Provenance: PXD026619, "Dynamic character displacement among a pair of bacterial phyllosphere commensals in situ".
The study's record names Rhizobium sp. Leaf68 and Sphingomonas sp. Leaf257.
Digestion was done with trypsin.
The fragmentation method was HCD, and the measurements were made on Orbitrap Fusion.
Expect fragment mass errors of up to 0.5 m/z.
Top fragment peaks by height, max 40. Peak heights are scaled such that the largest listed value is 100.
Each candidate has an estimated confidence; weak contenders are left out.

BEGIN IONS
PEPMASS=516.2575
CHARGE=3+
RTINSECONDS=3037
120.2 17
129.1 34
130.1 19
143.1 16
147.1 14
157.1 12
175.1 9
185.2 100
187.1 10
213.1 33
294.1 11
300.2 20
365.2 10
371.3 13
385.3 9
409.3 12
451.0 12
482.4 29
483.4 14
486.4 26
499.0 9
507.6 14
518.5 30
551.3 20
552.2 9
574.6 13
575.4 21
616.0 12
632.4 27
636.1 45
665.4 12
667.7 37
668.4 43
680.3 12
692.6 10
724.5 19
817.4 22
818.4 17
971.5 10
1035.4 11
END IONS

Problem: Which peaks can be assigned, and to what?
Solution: y1 at 147.1, y2 at 294.1, y3 at 365.2, y5 at 551.3, y6 at 680.3, y7 at 817.4, y7(2+) at 409.3, y9 at 1035.4, y10(2+) at 574.6, y11(2+) at 632.4, y12(2+) at 667.7, y13(2+) at 724.5, b2 at 213.1, b9(2+) at 499.0, y1-H2O at 129.1, a2 at 185.2, a4 at 371.3, y9(2+) or b10-H2O(2+) at 518.5, imm. F at 120.2, y5 iso1 at 552.2

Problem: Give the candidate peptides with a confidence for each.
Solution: VLADIAM[Oxidation]HEGEAFK, probability 0.99

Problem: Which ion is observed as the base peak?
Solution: The peak at m/z 185.2 is the ion a2, which here means the first 2 residues (VL), charge 1+, minus CO.

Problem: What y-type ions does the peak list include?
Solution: y1, y2, y3, y5, y6, y7, y9, y10, y11, y12 and y13.

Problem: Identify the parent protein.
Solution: Large ribosomal subunit protein bL20 (rplT, A0A147JBG1, Sphingomonas sanguinis), residues 94 to 107.